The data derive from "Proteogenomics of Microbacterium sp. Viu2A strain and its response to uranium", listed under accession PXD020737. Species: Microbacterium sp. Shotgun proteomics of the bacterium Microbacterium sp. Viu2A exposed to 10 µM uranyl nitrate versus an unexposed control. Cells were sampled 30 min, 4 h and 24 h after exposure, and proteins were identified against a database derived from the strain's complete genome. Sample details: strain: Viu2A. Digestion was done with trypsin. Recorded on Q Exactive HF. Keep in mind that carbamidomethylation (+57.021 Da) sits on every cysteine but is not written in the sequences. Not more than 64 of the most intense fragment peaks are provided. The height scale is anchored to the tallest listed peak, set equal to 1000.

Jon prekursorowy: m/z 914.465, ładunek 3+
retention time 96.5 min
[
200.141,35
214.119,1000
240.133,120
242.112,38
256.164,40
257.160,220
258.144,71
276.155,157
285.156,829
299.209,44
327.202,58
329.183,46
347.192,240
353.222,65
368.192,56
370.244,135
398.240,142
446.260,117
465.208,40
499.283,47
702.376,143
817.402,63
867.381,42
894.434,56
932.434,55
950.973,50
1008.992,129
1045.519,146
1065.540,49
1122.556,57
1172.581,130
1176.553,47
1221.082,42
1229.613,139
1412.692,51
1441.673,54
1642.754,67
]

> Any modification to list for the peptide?
No, there is none to report.

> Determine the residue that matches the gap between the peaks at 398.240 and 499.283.
A difference of 101.043 is observed; it matches threonine (T), residue mass 101.048.

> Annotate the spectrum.
b3	214.119
internal AAI	256.164
a4	257.160
y2-H2O	258.144
y2	276.155
b4	285.156
internal AAAI	327.202
y3-H2O	329.183
y3	347.192
a5	370.244
b5	398.240
y4	446.260
b6	499.283
y6	702.376
y7	817.402
y16(2+)	894.434
y8	932.434
y17(2+)	950.973
y9	1045.519
y21(2+)	1172.581
y10	1176.553

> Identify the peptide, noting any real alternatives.
AAAAITNLDLPERASAMLDDQQVAEK (almost certain, 99%)

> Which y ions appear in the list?
y2, y3, y4, y6, y7, y8, y9, y10, y16, y17 and y21.

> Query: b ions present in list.
b3, b4, b5 and b6.

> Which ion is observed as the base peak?
At m/z 214.119 the ion is b3, which denotes the first 3 residues (AAA), charge 1+.